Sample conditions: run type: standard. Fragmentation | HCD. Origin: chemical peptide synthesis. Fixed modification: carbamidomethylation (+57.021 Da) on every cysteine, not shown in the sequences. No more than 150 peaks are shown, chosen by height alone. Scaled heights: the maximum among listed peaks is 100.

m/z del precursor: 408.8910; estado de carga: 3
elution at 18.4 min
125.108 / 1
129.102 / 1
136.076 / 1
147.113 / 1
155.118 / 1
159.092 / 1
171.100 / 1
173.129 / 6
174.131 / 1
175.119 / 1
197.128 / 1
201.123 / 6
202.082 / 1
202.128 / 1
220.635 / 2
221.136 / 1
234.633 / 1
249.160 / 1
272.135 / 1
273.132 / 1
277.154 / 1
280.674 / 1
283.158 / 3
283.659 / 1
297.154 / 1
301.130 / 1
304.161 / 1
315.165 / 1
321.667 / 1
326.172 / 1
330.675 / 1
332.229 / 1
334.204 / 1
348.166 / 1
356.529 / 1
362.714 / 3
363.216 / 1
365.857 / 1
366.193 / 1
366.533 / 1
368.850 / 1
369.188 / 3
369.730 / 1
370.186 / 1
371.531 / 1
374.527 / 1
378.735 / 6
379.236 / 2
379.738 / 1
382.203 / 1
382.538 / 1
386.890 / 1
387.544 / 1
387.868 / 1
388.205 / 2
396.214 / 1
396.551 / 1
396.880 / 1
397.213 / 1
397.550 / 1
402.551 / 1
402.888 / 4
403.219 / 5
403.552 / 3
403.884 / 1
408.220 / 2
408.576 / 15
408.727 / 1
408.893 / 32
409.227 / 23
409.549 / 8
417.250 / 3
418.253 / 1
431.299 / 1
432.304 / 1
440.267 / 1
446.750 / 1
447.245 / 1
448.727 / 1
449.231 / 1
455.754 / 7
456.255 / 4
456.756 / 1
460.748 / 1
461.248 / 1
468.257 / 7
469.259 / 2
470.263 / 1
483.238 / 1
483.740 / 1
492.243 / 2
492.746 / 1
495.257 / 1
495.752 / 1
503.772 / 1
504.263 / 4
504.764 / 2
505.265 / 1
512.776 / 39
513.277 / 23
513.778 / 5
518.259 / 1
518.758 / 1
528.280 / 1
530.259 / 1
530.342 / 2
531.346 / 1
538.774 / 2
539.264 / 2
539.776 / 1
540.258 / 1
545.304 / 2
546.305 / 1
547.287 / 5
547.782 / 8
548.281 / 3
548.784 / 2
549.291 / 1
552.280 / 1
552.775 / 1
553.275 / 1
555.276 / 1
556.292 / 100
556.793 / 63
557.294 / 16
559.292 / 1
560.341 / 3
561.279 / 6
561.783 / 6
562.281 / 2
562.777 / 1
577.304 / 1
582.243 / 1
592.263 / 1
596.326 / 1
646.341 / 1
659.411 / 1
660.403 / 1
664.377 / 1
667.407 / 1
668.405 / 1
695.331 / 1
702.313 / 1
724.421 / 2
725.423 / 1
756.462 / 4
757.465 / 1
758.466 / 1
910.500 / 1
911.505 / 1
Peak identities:
147.113,y1+
530.342,y4+
667.407,y5+
334.204,y5++
724.421,y6+
362.714,y6++
910.500,y7+
455.754,y7++
512.776,y8++
556.292,y9++
201.123,b2+
315.165,b3+
695.331,b6+
348.166,b6++
129.102,y1-H2O+
447.245,y7-NH3++
504.263,y8-NH3++
547.287,y9-H2O++
547.782,y9-NH3++
297.154,b3-H2O+
483.238,b4-H2O+
540.258,b5-H2O+
173.129,a2+
402.888,prec-H2O+++
403.219,prec-NH3+++
408.893,prec+++
202.082,int. SN
273.132,int. NW-CO
301.130,int. NW
159.092,Imm-W
174.131,a2+ 13C
202.128,b2+ 13C
363.216,y6++ 13C
403.552,prec-NH3+++ 13C
403.884,prec-NH3+++ 13C2
409.227,prec+++ 13C
456.255,y7++ 13C
456.756,y7++ 13C2
504.764,y8-NH3++ 13C
505.265,y8-NH3++ 13C2
513.277,y8++ 13C
513.778,y8++ 13C2
531.346,y4+ 13C
548.281,y9-NH3++ 13C
548.784,y9-NH3++ 13C2
549.291,y9-NH3++ 13C3
556.793,y9++ 13C
557.294,y9++ 13C2
668.405,y5+ 13C
725.423,y6+ 13C
911.505,y7+ 13C
Plausible peptides:
#1 LSNWGHLNRK (0.99)
Precursor mass error: -1.0 ppm
Intensity explained: 76%